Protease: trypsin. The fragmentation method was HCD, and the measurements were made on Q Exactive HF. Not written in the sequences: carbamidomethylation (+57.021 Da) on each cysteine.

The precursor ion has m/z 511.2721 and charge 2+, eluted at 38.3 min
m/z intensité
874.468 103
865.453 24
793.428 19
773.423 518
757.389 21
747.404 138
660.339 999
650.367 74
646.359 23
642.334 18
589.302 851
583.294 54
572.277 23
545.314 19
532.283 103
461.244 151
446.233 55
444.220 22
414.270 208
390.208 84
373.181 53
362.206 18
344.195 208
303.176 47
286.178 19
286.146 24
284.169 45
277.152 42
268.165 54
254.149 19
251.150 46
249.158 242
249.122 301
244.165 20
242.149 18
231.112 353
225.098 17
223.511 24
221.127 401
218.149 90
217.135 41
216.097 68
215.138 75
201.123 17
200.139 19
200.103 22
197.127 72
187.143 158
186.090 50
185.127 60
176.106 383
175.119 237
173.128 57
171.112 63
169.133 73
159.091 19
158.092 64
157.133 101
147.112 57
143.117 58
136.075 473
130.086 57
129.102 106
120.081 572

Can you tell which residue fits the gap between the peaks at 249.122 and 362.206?
The separation is 113.084, consistent with leucine or isoleucine (L/I) at residue mass 113.084.

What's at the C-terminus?
Arginine (R)

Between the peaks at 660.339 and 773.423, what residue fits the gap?
The gap equals 113.084 and corresponds to leucine or isoleucine (L/I), which has a residue mass of 113.084.

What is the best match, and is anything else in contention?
{"FTIAGAASGAR": 0.99}

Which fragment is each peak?
120.08 (F immonium), 157.13 (IA-28 internal), 158.09 (y1-17), 175.12 (y1), 185.13 (IA internal), 187.14 (TI-28 internal), 197.13 (TI-18 internal), 200.10 (AGA internal), 215.14 (TI internal), 216.10 (ASG internal), 221.13 (a2), 231.11 (b2-18), 242.15 (IAG internal), 249.12 (b2), 286.15 (y3-17), 303.18 (y3), 344.20 (b3-18), 362.21 (b3), 373.18 (y4-17), 390.21 (y4), 444.22 (y5-17), 461.24 (y5), 532.28 (y6), 572.28 (y7-17), 589.30 (y7), 642.33 (y8-18), 660.34 (y8), 773.42 (y9), 874.47 (y10)